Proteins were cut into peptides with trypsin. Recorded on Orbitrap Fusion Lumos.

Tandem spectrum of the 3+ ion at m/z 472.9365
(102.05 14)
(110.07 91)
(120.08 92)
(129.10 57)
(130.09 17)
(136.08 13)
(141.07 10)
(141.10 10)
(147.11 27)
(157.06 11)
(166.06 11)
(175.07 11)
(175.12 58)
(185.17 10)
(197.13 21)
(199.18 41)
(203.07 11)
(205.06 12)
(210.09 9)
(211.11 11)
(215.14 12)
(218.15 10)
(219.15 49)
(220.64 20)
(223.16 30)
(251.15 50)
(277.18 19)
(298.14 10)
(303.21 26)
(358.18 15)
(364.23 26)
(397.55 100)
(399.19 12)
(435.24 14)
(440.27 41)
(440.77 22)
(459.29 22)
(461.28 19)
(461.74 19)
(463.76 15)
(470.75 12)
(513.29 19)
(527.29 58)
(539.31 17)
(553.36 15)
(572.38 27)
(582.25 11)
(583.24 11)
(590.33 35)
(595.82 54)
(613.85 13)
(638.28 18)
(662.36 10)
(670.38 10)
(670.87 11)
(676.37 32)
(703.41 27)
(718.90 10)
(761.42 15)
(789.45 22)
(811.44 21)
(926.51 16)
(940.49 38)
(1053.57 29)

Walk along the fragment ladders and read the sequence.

In neutral form, the 3+ precursor at m/z 472.9365 has a mass of 1415.788 Da.

With water plus a proton (19.018) as the starting point, the y ladder from the C-terminus reads:
y1 175.12: +156.10 = R
y2 303.21: +128.09 = K
y3 440.27: +137.06 = H
y4 553.36: +113.09 = L/I
y6 811.44: +258.08 = perhaps E + E
y7 940.49: +129.05 = E
y8 1053.57: +113.08 = L/I
How far from the last y ion to MH+? 363.22 = a gap, not read here

So far the sequence reads {363.22}LE{258.08}LHKR, with masses in place of the unread parts. L is written for L/I.

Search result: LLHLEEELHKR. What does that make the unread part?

Gap 363.22 -> LLH (363.227)
Gap 258.08 -> EE (258.085)
The peptide's calculated mass is 1415.788 Da.

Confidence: very strong, 99%
Ions assigned: {"imm E": 102.05, "imm H": 110.07, "y1": 175.12, "a2": 199.18, "y3(2+)": 220.64, "y4(2+)": 277.18, "y2": 303.21, "b3": 364.23, "y9(3+)": 397.55, "y10(3+)": 435.24, "y3": 440.27, "y7-H2O(2+)": 461.74, "y7(2+)": 470.75, "y8(2+)": 527.29, "y4": 553.36, "y9(2+)": 595.82, "y6": 811.44, "y7": 940.49, "y8": 1053.57}